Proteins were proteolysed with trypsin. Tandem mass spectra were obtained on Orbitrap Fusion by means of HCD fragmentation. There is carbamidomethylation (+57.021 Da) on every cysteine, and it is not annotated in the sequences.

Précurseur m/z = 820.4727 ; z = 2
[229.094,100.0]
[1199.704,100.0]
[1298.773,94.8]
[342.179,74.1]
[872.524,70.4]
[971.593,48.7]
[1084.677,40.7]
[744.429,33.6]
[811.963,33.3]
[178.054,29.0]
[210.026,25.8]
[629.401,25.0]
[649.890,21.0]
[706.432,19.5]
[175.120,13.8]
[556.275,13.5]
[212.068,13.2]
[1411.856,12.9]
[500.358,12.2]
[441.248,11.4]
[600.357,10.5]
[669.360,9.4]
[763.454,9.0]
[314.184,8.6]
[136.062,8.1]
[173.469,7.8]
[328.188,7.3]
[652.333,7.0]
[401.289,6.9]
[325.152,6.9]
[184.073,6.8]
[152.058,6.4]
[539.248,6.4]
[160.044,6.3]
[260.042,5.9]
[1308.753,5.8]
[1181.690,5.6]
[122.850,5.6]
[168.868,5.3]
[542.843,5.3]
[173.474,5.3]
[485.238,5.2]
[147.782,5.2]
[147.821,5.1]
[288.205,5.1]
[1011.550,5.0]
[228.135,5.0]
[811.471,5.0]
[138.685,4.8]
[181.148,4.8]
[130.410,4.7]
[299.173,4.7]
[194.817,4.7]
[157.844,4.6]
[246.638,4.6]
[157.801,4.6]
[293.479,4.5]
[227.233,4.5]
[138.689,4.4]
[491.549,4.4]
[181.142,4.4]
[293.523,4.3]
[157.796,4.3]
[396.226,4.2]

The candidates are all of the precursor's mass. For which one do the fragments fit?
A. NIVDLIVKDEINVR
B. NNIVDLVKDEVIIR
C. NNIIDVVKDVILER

B
A count of matched b and y ions gives 3 for A, 23 for B and 14 for C.

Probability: 0.99
Peak labels: y1+ (175.120), b2-NH3+ (212.068), internal-NI (228.135), b2+ (229.094), y2+ (288.205), a3+ (314.184), b3-NH3+ (325.152), internal-IVD (328.188), b3+ (342.179), y3+ (401.289), b4+ (441.248), y4+ (500.358), b5-NH3+ (539.248), y9++ (542.843), b5+ (556.275), y10++ (600.357), y5+ (629.401), y11++ (649.890), b6-NH3+ (652.333), b6+ (669.360), y12++ (706.432), y6+ (744.429), y13++ (763.454), p-H2O++ (811.471), p-NH3++ (811.963), y7+ (872.524), y8+ (971.593), b9+ (1011.550), y9+ (1084.677), y10-H2O+ (1181.690), y10+ (1199.704), y11+ (1298.773), y12+ (1411.856)